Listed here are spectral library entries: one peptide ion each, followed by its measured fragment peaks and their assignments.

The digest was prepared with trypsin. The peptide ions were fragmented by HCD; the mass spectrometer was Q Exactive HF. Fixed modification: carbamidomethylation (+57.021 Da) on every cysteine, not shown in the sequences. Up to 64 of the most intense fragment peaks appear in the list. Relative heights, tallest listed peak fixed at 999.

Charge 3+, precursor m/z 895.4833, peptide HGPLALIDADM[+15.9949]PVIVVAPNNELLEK
110.072	55	H immonium
169.133	999	int PV-CO
175.119	110	?
185.164	81	int VI-CO
195.089	78	b2
197.128	307	int PV
199.143	60	int VV
212.102	55	int PN
213.160	85	int VI
245.095	68	int M[+15.9949]P
262.150	69	?
263.069	109	int DM[+15.9949]
302.098	94	int DAD
310.212	169	int PVI
326.145	52	int PNN
334.106	79	int ADM[+15.9949]
361.219	63	?
405.223	70	b4
409.281	52	int PVIV
449.133	129	int DADM[+15.9949]
455.188	156	int PNNE
476.262	133	b5
478.755	138	y8++
502.260	68	b10++
502.324	65	y4
566.773	59	b11-H2O++
568.272	121	int PNNEL
575.781	252	b11++
589.344	264	b6
627.847	121	?
631.359	63	y5
659.845	150	?
660.841	51	?
673.842	155	b13++
681.353	57	int PNNELL
702.429	345	b7
817.459	128	b8
818.452	62	?
838.825	53	?
844.848	63	?
845.349	97	?
853.857	112	?
854.357	138	?
859.438	57	?
862.361	57	?
862.861	136	?
868.351	67	?
871.350	56	?
876.859	59	?
877.350	172	?
877.865	123	?
885.860	102	?
886.366	237	?
888.489	92	b9
956.504	637	y8
1003.521	310	b10
1027.542	345	y9
1086.554	129	b11-CH4SO
1126.608	257	y10
1150.556	751	b11
1225.683	208	y11
1338.774	106	y12
1346.677	70	b13
1347.662	61	?
Estimated confidence: very high